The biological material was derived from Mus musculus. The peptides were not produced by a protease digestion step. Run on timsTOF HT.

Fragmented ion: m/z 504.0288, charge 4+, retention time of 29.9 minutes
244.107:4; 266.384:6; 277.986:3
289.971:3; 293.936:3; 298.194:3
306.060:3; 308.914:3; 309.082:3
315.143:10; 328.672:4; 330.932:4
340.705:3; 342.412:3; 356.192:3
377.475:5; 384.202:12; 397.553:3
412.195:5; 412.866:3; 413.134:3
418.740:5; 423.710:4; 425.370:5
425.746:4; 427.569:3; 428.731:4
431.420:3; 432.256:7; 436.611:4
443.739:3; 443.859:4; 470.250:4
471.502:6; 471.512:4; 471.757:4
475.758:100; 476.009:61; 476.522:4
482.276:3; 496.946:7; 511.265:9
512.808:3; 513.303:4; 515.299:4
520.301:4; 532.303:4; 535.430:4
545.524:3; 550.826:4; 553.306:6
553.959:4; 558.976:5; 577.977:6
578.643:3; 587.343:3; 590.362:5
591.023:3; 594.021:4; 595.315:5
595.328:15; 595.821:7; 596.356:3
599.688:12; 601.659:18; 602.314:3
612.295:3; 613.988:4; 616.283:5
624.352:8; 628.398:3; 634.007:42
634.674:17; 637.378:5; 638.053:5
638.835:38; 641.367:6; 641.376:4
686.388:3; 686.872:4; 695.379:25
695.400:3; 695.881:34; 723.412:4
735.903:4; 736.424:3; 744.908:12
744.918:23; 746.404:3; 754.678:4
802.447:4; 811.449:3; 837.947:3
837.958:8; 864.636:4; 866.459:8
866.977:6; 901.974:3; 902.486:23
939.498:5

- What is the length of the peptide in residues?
  Length: 17 residues.

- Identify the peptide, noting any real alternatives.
  LPAGWVLSHLESYKKRE - very strong

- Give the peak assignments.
  432.256 is y3, 723.412 is y5, 939.498 is y7, 470.250 is y7++, 595.315 is y9++, 638.835 is y10++, 695.379 is y11++, 744.908 is y12++, 496.946 is y12+++, 837.947 is y13++, 558.976 is y13+++, 866.459 is y14++, 577.977 is y14+++, 901.974 is y15++, 601.659 is y15+++, 634.007 is y16+++, 475.758 is y16++++, 624.352 is b6, 686.872 is y11-NH3++, 735.903 is y12-H2O++, 596.356 is a6, 315.143 is internal-AGW, 412.195 is internal-PAGW, 511.265 is internal-PAGWV, 476.009 is y16++++ iso1, 595.821 is y9++ iso1, 695.881 is y11++ iso1